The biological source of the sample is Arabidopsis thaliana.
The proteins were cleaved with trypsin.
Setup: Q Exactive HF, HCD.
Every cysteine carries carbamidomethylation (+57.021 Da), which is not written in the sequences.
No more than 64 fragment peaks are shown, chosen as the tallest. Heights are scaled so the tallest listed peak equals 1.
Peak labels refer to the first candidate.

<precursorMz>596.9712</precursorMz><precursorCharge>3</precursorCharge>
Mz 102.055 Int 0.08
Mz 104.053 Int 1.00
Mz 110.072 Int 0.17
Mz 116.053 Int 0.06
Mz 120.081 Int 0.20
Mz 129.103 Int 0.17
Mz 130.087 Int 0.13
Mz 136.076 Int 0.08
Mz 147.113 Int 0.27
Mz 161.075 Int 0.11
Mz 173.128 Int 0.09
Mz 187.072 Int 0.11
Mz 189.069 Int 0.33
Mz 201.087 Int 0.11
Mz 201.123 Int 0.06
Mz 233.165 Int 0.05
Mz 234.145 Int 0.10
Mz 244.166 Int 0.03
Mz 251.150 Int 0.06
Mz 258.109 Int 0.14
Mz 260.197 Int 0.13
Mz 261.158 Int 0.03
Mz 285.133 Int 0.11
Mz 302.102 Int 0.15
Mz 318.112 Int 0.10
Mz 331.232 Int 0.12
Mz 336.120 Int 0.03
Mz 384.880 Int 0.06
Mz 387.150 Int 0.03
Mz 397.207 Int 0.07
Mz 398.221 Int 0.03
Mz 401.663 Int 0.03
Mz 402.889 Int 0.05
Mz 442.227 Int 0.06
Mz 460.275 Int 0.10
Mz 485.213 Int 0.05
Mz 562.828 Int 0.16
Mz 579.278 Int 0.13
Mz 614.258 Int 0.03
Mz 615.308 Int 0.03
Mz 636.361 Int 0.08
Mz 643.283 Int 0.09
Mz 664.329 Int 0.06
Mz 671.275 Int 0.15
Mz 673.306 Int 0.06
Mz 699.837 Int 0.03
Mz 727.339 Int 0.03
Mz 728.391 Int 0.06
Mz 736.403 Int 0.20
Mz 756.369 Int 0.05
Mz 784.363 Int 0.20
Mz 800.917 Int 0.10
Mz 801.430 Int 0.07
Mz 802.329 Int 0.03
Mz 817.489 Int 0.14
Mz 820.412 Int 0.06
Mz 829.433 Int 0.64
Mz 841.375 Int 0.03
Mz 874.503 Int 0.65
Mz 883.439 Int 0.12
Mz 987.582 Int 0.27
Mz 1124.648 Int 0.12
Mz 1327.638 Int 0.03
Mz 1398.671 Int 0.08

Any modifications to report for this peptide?
The answer is no.

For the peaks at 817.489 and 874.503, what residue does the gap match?
The gap amounts to 57.014; the matching residue is glycine (G) at residue mass 57.021.

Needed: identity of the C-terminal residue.
Lysine [K].

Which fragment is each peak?
| m/z | ion |
|---|---|
| 147.113 | y1 +K |
| 260.197 | y2 +I |
| 331.232 | y3 +A |
| 460.275 | y4 +E |
| 817.489 | y7 +PFI |
| 874.503 | y8 +G |
| 987.582 | y9 +I |
| 1124.648 | y10 +H |
| 562.828 | y10^2+ |
| 636.361 | y11^2+ +F |
| 736.403 | y13^2+ +AE |
| 800.917 | y14^2+ +E |
| 829.433 | y15^2+ +G |
| 189.069 | b2 +MG |
| 318.112 | b3 +E |
| 802.329 | b7 |
| 401.663 | b7^2+ |
| 129.103 | y1-18 |
| 130.087 | y1-17 |
| 161.075 | a2 |
| 187.072 | GE internal |
| 201.087 | EA internal |
| 233.165 | FI-28 internal |
| 251.150 | HI internal |
| 258.109 | GEA internal |
| 261.158 | FI internal |
| 285.133 | FH internal |
| 387.150 | GEAE internal |
| 398.221 | FHI internal |
| 485.213 | AEFH internal |
| 102.055 | immonium E |
| 104.053 | immonium M |
| 110.072 | immonium H |
| 120.081 | immonium F |

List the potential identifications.
1. MGEAEFHIGPFIEAIK | 99%

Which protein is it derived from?
Protein C2-DOMAIN ABA-RELATED 1 (CAR1, Q9FHP6), residues 83 to 98; the same sequence is also encoded elsewhere (other genes: 1).

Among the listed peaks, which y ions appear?
y1, y2, y3, y4, y7, y8, y9, y10, y11, y13, y14 and y15.

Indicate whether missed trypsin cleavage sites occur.
Zero missed sites.

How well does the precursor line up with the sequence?
Using the theoretical m/z of 596.9712, one obtains an error of +0.1 ppm.